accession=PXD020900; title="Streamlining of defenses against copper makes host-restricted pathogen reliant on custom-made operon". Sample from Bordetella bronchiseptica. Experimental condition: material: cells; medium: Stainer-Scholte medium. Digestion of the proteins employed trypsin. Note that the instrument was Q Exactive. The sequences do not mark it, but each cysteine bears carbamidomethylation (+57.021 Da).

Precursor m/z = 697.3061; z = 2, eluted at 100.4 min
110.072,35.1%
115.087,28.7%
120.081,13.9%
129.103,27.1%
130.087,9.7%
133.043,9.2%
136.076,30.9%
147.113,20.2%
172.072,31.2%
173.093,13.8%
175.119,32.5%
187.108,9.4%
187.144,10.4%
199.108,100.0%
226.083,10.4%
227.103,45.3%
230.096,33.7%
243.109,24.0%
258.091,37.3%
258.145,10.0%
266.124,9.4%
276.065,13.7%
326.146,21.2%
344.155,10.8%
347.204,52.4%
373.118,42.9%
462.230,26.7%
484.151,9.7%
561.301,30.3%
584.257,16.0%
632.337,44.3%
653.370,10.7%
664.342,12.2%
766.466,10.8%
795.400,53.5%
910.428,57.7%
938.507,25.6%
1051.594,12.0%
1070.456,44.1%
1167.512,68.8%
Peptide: PEPCDYAVDATR, probability 99%
PTMs: only the fixed ones; Chemical formula: C58H88N16O22S; Matched intensity: 68%; Bond coverage: 9 of 11; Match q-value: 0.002; Protein's organism: Bordetella bronchiseptica; Termini: one end was not made by the enzyme; Residues the ladder does not order: P1-E2, A10-T11
Fragment assignments: y1 175.119, y3 347.204, y4 462.230, y5 561.301, y6 632.337, y7 795.400, y8 910.428, y9 1070.456, y10 1167.512, y10²⁺ 584.257, b2 227.103, a2 199.108, int(AT) 173.093, int(PC-CO) 230.096, int(PC) 258.091, int(CD) 276.065, int(PCD) 373.118, C(cam) immonium 133.043, Y immonium 136.076